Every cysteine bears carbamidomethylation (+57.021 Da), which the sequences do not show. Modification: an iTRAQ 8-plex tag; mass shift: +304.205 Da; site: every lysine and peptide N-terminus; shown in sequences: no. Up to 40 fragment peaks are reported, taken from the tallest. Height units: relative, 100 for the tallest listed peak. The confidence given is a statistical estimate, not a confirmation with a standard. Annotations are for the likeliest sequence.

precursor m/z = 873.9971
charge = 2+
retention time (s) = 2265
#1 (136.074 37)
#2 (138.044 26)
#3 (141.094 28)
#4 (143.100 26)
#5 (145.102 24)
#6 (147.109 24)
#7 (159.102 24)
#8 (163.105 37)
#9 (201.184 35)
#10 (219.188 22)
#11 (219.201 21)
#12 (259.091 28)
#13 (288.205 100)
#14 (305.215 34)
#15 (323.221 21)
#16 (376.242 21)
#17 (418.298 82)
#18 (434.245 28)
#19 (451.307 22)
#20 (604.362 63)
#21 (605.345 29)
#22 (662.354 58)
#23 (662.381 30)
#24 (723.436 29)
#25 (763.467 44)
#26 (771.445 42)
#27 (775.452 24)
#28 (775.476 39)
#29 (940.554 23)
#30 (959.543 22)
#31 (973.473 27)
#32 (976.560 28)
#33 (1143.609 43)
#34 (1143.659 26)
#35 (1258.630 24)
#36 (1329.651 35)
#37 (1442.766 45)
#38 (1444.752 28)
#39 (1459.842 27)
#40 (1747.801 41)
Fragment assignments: 288.205: y2; 771.445: y7; 1143.609: y10; 1258.630: y11; 418.298: b1; 604.362: b3; 976.560: b6; 1442.766: b11-NH3; 305.215: tag ion
Potential peptides:
  LADIMQPATVDIR - high, 90%
Mods: only the fixed ones | Formula: C69[13C]7H131N20[15N]O23S | Calculated mass: 1745.9653 Da | Explained intensity: 34% | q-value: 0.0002 | Stretches of unproven order: I4-Q6, P7-D11, I12-R13

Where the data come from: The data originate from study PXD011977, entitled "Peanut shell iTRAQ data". Source organism: Arachis hypogaea. Recorded for this sample: run type: fraction series; material: shell; extract: high-pH reversed-phase peptide fraction; itraq channels: mixed treatment conditions. Proteins were subjected to digestion with trypsin. Instrument of acquisition: TripleTOF 5600.